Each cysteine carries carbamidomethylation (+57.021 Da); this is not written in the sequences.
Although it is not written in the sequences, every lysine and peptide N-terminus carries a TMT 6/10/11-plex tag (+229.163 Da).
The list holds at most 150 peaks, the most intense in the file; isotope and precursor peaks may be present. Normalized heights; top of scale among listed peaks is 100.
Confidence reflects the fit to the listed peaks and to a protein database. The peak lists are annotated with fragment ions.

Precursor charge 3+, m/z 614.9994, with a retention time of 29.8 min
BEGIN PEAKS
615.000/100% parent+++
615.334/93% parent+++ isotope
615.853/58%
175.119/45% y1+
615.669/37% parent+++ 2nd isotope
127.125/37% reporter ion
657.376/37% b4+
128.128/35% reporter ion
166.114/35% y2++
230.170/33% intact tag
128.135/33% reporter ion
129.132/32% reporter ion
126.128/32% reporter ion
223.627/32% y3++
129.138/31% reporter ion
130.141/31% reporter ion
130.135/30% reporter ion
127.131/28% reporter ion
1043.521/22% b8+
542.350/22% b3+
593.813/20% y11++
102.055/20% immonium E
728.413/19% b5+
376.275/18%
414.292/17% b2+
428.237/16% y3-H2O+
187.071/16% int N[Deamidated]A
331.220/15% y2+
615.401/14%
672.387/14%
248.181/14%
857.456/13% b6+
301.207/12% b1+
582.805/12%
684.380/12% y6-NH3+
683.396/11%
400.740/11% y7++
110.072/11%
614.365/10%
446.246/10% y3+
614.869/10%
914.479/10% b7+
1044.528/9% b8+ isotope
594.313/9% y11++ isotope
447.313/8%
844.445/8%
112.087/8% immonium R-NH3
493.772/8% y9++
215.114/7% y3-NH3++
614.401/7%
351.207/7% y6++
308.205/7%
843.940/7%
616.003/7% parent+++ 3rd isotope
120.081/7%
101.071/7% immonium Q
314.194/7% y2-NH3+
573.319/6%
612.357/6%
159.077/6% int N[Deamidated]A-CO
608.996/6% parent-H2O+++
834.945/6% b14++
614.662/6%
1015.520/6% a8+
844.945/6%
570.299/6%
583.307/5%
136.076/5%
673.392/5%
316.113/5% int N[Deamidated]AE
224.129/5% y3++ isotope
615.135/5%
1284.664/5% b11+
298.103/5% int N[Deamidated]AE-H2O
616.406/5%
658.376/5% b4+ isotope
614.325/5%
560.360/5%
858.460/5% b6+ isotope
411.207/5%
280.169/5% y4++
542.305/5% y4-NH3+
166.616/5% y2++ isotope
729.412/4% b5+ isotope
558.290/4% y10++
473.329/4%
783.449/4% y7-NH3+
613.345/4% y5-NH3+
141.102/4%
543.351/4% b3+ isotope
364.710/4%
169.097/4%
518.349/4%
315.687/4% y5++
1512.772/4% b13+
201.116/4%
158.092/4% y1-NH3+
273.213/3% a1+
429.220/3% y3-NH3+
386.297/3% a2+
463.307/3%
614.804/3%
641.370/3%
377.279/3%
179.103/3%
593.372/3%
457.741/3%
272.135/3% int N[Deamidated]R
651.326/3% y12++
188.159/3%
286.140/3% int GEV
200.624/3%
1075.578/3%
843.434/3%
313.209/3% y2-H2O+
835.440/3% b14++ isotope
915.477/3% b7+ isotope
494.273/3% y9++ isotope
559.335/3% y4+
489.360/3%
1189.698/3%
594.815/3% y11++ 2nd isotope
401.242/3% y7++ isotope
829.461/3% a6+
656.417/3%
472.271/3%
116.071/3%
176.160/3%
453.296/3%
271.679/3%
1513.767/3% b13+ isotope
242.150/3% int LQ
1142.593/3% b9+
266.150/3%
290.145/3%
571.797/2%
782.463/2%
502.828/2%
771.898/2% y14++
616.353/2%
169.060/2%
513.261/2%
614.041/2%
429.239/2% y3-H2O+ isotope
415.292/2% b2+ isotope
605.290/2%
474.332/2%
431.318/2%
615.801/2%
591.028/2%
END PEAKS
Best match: ALQN[Deamidated]AEGEVAALN[Deamidated]RR
Confidence in the match: high, 99%
PTMs: deamidation on N4 and deamidation on N13
Molecular formula: C74[13C]4H132N23[15N]O27
Mass error: -1.9 ppm
Share of listed intensity explained: 75%
Protein match: Tropomyosin (A4URH3)
Precursor neutral mass: 1841.976 Da
Order taken from the database: none

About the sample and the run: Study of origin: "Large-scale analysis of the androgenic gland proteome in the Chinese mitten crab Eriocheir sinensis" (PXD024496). Species of origin: Eriocheir sinensis. Androgenic glands ground in liquid nitrogen, sonicated in lysis buffer, proteins digested; peptides likely fractionated and analysed by LC-MS/MS on a Q Exactive HF. Sample conditions: material: androgenic gland. Protein digestion was performed with trypsin. Fragment spectra were generated by HCD and measured on Q Exactive HF.